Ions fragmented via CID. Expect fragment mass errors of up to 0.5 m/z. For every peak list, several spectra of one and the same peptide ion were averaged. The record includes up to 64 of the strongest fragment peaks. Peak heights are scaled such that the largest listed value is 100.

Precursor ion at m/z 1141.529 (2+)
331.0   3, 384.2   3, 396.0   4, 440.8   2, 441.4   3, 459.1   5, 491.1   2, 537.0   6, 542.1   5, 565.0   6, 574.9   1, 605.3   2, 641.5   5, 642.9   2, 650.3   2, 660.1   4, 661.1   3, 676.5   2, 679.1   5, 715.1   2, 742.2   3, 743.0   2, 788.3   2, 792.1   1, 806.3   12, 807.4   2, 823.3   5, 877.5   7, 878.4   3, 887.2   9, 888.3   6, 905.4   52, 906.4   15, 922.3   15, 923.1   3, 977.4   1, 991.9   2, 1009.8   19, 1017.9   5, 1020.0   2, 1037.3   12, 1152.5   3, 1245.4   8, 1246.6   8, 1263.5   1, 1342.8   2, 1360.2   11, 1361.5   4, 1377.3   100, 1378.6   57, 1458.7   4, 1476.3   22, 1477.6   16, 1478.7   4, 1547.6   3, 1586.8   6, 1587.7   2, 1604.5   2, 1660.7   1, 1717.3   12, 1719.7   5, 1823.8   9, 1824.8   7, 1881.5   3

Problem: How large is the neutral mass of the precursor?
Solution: 2281.043 Da, where the mass equals 2 times (m/z − 1.00728).

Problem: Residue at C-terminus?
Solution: Residue: lysine (K).

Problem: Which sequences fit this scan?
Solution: TYHYLQVPQDDWGGYPTGGK
Confidence: 99%

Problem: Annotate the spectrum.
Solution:
* 459.1 = y5
* 679.1 = y7 +GY
* 922.3 = y9 +WG
* 1037.3 = y10 +D
* 1152.5 = y11 +D
* 1377.3 = y13 +PQ
* 1476.3 = y14 +V
* 1604.5 = y15 +Q
* 1009.8 = y18^2 +HYL
* 565.0 = b4
* 806.3 = b6 +LQ
* 905.4 = b7 +V
* 1245.4 = b10 +PQD
* 1360.2 = b11 +D
* 1660.7 = b14 +WGG
* 1823.8 = b15 +Y
* 660.1 = b5-18
* 887.2 = b7-18
* 537.0 = a4
* 807.4 = b6 M+1
* 906.4 = b7 M+1
* 1246.6 = b10 M+1
* 1824.8 = b15 M+1

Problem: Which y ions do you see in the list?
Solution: y5, y7, y9, y10, y11, y13, y14, y15 and y18.

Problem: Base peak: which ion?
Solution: The ion y13 gives the peak at m/z 1377.3; it corresponds to the last 13 residues (PQDDWGGYPTGGK), charge 1+.

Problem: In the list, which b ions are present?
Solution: b4, b6, b7, b10, b11, b14 and b15.

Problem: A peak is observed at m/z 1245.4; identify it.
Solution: The peak at m/z 1245.4 is the ion b10, which here means the first 10 residues (TYHYLQVPQD), charge 1+.